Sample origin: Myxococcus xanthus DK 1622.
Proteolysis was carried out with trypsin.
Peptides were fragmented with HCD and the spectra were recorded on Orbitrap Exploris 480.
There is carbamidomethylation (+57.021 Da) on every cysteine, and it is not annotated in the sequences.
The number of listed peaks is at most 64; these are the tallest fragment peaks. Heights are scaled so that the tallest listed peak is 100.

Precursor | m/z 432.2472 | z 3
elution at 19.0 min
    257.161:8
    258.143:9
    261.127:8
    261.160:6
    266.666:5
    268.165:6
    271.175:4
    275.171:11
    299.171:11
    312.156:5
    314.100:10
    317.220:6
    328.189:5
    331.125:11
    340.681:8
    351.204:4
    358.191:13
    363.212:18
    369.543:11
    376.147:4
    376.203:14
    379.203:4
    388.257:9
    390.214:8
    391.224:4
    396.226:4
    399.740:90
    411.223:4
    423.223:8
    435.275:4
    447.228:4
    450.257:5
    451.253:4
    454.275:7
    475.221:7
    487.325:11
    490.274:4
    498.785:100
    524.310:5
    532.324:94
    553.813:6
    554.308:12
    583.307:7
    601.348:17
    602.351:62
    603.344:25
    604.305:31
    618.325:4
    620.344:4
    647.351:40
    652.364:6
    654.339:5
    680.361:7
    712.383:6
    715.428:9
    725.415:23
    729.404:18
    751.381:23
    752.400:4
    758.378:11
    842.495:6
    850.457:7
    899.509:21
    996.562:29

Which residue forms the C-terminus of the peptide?
Lysine, symbol K.

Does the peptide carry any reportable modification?
No reportable modification.

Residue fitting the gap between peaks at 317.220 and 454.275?
Observed difference: 137.055. Matching residue: histidine (H). Residue mass: 137.059.

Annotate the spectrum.
| m/z | ion |
|---|---|
| 498.79 | y9++ |
| 996.56 | y9+ |
| 899.51 | y8+ |
| 729.40 | y6+ |
| 601.35 | y5+ |
| 554.31 | y10-NH3++ |
| 299.17 | b3+ |
| 454.28 | y4+ |
| 317.22 | y3+ |
| 842.50 | y7+ |
| 268.17 | int(PGI) |
| 712.38 | y6-NH3+ |
| 450.26 | y8++ |
| 379.20 | b4-NH3+ |
| 396.23 | b4+ |
| 271.18 | a3+ |
| 490.27 | y9-NH3++ |

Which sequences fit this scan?
IGQPGIQFHAVK
Match confidence: 99%
Looks chimeric with: M[+15.9949]IDVLQK, 2+, precursor 431.74. Ions: b2+ 261.13, y2+ 275.17, y3+ 388.26, b4+ 475.22, y4+ 487.33, y5+ 602.35